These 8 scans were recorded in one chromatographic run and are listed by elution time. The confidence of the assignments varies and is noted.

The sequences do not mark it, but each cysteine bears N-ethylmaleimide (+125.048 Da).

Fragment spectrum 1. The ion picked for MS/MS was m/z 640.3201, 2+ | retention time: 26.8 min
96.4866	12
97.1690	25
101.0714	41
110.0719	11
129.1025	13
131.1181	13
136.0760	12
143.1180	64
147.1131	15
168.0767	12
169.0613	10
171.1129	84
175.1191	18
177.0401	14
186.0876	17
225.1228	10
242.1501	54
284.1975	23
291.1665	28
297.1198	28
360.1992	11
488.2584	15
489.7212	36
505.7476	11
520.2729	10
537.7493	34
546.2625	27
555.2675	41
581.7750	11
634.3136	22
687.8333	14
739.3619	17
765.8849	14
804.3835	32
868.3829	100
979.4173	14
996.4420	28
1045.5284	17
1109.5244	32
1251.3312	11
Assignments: 101.0714 immonium Q; 129.1025 y1-H2O+; 143.1180 a2+; 147.1131 y1+; 171.1129 b2+; 186.0876 internal QG; 242.1501 internal LQ; 284.1975 b3+; 291.1665 y3+; 489.7212 y9-H2O++; 520.2729 y5+; 546.2625 y10-H2O++; 555.2675 y10++; 634.3136 y6+; 804.3835 y8-CH4SO+; 868.3829 y8+; 979.4173 y9-NH3+; 996.4420 y9+; 1045.5284 y10-CH4SO+; 1109.5244 y10+
Top hit: AVLQSM[+15.9949]NTQGSK, 0.99
Bonds covered: 7 of 11; Precursor neutral mass: 1278.626 Da

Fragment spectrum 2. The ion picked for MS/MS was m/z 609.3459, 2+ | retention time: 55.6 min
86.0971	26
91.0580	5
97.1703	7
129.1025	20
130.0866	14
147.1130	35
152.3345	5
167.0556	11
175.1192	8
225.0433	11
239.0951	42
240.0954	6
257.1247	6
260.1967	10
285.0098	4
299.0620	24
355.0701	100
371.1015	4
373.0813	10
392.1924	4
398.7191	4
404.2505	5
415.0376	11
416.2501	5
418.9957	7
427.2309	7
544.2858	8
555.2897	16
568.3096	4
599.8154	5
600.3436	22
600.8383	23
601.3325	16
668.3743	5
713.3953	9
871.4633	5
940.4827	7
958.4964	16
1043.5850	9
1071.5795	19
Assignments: 86.0971 immonium L/I; 129.1025 y1-H2O+; 130.0866 y1-NH3+; 147.1130 y1+; 260.1967 y2+; 398.7191 b8-H2O++; 404.2505 y4+; 427.2309 b9-H2O++; 600.3436 prec-H2O++; 600.8383 prec-NH3++; 713.3953 b7+; 871.4633 b9+; 940.4827 b10-H2O+; 958.4964 b10+; 1043.5850 a11+; 1071.5795 b11+
Top hit: RALEATATGSLK, 0.90
Bonds covered: 5 of 11; Precursor neutral mass: 1216.677 Da

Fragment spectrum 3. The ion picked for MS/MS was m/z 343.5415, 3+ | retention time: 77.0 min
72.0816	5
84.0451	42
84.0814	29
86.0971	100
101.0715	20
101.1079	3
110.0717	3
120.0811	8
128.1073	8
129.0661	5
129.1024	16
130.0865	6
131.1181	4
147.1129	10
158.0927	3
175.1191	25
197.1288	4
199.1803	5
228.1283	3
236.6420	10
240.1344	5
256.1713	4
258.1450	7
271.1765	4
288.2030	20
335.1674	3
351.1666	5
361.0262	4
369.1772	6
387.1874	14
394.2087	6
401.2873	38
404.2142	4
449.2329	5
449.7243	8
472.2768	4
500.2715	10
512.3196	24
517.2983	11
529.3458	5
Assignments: 84.0451 immonium E-H2O; 84.0814 immonium K-NH3; 86.0971 immonium L/I; 101.0715 immonium Q; 101.1079 a1+; 158.0927 y1-NH3+; 175.1191 y1+; 240.1344 b2-H2O+; 258.1450 b2+; 271.1765 y2-NH3+; 288.2030 y2+; 369.1772 b3-H2O+; 387.1874 b3+; 401.2873 y3+; 472.2768 a4+; 500.2715 b4+; 512.3196 y4-NH3+; 529.3458 y4+
Top hit: KEEIQLIR, 0.99
Bonds covered: 6 of 7; Precursor neutral mass: 1027.603 Da

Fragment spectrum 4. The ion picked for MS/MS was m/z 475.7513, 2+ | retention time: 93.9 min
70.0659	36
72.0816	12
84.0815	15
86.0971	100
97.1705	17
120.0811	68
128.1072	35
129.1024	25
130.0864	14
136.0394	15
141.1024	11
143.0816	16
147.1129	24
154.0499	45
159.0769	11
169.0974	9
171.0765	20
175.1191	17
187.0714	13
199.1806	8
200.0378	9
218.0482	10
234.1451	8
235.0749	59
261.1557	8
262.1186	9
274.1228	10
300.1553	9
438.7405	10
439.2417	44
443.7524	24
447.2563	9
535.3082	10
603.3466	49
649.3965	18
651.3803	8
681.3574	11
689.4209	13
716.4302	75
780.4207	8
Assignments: 72.0816 immonium V; 86.0971 immonium L/I; 171.0765 b2-CH4SO+; 175.1191 y1+; 235.0749 b2+; 443.7524 prec-CH4SO++; 603.3466 y5+; 716.4302 y6+
Top hit: SM[+15.9949]LSELVR, 0.70
Precursor neutral mass: 949.488 Da

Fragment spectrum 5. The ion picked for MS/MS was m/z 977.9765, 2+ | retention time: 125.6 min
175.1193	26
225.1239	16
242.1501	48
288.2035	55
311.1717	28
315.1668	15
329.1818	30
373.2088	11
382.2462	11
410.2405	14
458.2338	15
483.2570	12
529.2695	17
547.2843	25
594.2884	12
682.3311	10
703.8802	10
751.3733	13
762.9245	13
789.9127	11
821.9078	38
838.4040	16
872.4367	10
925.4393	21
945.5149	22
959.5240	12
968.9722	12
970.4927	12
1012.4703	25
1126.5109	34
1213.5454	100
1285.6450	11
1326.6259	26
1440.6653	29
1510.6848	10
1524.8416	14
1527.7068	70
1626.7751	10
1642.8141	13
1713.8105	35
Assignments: 175.1193 y1+; 225.1239 b2-NH3+; 242.1501 b2+; 288.2035 y2+; 311.1717 b3-H2O+; 315.1668 internal QSV; 329.1818 b3+; 410.2405 b4-H2O+; 529.2695 y5-H2O+; 547.2843 y5+; 751.3733 y7+; 838.4040 y8+; 925.4393 y9+; 968.9722 prec-H2O++; 1012.4703 y10+; 1126.5109 y11+; 1213.5454 y12+; 1326.6259 y13+; 1440.6653 y14+; 1510.6848 y15-NH3+; 1527.7068 y15+; 1626.7751 y16+; 1713.8105 y17+
Top hit: LQSVSNLSNSSSGFGSDLR, 0.99
Bonds covered: 14 of 18; Precursor neutral mass: 1953.938 Da

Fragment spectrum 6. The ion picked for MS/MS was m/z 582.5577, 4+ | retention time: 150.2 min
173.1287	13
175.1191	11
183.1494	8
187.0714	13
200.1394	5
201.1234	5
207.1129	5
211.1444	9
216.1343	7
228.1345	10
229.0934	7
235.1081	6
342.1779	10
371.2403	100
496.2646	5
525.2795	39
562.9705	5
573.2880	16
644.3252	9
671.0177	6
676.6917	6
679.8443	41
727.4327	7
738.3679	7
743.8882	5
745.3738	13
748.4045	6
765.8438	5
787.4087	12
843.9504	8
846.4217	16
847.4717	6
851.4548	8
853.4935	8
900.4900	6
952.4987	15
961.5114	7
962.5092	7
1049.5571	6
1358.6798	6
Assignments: 173.1287 internal LS-CO; 175.1191 y1+; 187.0714 b2+; 200.1394 internal LN-CO; 201.1234 internal LS; 216.1343 internal SK; 228.1345 internal LN; 229.0934 internal NN; 342.1779 internal LNN; 496.2646 y15+++; 525.2795 y16+++; 562.9705 y17+++; 573.2880 y5+; 644.3252 y6+; 676.6917 y20+++; 679.8443 y14++; 743.8882 y15++; 745.3738 y7+; 787.4087 y16++; 843.9504 y17++; 846.4217 y8+; 900.4900 y18++; 1049.5571 b10-NH3+; 1358.6798 y14+
Top hit: DALNNLLSKPGASSLTTAGHGFR, 0.99
Bonds covered: 12 of 22; Precursor neutral mass: 2326.202 Da

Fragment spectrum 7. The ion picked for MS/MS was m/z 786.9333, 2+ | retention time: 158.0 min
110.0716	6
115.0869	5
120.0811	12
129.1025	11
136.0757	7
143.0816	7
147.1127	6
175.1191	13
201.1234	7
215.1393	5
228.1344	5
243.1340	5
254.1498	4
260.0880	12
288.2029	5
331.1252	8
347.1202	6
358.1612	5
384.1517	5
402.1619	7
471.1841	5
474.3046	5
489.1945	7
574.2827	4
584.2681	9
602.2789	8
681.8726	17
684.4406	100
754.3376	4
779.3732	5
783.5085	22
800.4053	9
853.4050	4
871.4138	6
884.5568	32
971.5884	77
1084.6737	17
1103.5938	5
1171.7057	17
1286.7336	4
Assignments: 115.0869 a2+; 143.0816 b2+; 175.1191 y1+; 201.1234 internal SL; 260.0880 internal SGD; 288.2029 y2+; 331.1252 internal ASGD; 347.1202 internal SGDS; 384.1517 b5-H2O+; 402.1619 b5+; 471.1841 b6-H2O+; 474.3046 y4+; 489.1945 b6+; 574.2827 a7+; 584.2681 b7-H2O+; 602.2789 b7+; 684.4406 y6+; 783.5085 y7+; 871.4138 b10-H2O+; 884.5568 y8+; 971.5884 y9+; 1084.6737 y10+; 1171.7057 y11+; 1286.7336 y12+
Top hit: AASGDSLSTVPLSVIR, 0.99
Bonds covered: 11 of 15; Precursor neutral mass: 1571.852 Da

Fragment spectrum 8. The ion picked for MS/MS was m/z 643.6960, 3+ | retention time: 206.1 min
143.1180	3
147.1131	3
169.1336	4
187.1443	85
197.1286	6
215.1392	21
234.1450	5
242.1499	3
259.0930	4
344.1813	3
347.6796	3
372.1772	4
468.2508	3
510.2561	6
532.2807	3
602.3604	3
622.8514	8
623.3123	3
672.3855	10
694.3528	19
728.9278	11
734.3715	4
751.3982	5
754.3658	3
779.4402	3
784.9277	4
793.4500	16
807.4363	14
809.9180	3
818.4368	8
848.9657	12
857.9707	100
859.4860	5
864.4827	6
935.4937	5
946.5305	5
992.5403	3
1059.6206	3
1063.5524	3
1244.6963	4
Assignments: 147.1131 y1+; 187.1443 a2+; 197.1286 b2-H2O+; 215.1392 b2+; 259.0930 internal EE; 344.1813 b3+; 372.1772 internal IEE; 602.3604 y5+; 622.8514 y11++; 672.3855 y12++; 728.9278 y13++; 793.4500 y14++; 818.4368 y7+; 848.9657 y15-H2O++; 857.9707 y15++; 946.5305 y8+; 1059.6206 y9+; 1244.6963 y11+
Top hit: TIEELVNALKSEAERVK, 0.99
Bonds covered: 10 of 16; Precursor neutral mass: 1928.066 Da

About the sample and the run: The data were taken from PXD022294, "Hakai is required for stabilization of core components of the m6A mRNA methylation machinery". organism=Drosophila melanogaster. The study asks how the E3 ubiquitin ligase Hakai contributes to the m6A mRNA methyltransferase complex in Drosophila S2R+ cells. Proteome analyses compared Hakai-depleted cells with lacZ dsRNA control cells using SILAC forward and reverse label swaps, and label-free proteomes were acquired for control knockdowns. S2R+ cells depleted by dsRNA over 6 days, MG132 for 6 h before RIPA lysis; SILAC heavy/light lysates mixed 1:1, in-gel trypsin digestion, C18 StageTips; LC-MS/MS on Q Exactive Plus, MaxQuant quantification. Sample conditions: strain: S2R+; material: cells; genotype: control knockdown (lacZ dsRNA). Proteins were proteolysed with trypsin. Instrument: Q Exactive Plus (fragmentation by HCD).